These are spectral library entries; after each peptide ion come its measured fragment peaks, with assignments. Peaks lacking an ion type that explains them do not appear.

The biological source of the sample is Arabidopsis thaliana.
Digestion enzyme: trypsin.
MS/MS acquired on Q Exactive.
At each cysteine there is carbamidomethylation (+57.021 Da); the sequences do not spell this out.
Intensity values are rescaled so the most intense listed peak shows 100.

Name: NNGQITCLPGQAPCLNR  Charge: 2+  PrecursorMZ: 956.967
175.120 12 y1
212.068 3 b2-NH3
215.141 2 internal IT
229.095 10 b2
269.089 3 b3-NH3
289.163 3 y2
396.167 2 b4-H2O
397.149 10 b4-NH3
414.176 14 b4
659.331 25 y5
730.374 14 y6
858.429 3 y7
884.392 3 b8-NH3
995.474 3 y9-NH3
1012.506 100 y9
1125.596 13 y10
1285.619 16 y11
1386.687 29 y12
1499.750 11 y13
1500.750 14 y13 iso1
Probability: 99%